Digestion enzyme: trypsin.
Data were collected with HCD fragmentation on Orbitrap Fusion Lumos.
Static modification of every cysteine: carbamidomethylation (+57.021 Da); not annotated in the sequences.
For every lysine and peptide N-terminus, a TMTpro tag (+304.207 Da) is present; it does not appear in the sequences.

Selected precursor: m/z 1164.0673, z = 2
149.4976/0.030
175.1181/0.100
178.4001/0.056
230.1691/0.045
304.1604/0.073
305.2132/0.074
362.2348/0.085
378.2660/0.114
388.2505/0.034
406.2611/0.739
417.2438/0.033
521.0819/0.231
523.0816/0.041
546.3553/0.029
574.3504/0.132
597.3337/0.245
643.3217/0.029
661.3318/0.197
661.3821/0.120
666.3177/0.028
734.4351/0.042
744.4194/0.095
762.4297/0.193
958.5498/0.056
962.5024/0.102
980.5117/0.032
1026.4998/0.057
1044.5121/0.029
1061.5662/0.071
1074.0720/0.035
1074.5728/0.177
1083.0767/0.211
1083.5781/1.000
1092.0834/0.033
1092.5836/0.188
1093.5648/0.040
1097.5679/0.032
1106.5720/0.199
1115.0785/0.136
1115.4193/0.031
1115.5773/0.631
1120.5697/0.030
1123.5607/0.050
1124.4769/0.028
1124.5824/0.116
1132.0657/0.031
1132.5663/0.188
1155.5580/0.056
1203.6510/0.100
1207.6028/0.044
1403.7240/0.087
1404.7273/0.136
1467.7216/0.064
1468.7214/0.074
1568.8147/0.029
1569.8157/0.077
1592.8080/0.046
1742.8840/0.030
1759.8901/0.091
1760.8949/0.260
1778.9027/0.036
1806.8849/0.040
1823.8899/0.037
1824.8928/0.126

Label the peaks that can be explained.
175.1181 y1; 304.1604 y2; 305.2132 cleaved tag; 378.2660 a1; 406.2611 b1; 417.2438 y3; 546.3553 a3; 574.3504 b3; 597.3337 y5-CH4SO; 643.3217 y5-H2O; 661.3318 y5; 661.3821 b4; 734.4351 a5; 744.4194 b5-H2O; 762.4297 b5; 958.5498 b7; 1026.4998 y9-H3PO4; 1115.0785 prec-H3PO4^2; 1124.4769 y9; 1132.0657 prec-CH4SO^2; 1155.5580 prec-NH3^2; 1203.6510 b10; 1467.7216 y14-H3PO4; 1468.7214 y14-H3PO4 13C; 1568.8147 b14-H3PO4; 1823.8899 y18-H3PO4

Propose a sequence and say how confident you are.
TPASTPVSGTPQAS[Phospho]PM[Oxidation]IER (prob. 99%)

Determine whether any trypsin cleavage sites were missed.
No.

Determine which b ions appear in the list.
b1, b3, b4, b5, b7 and b10.

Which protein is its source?
BAR/IMD domain-containing adapter protein 2-like 1 (BAIAP2L1, Q9UHR4), residues 248 to 266.

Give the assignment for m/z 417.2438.
At m/z 417.2438 the ion is y3, which denotes the last 3 residues (IER), charge 1+.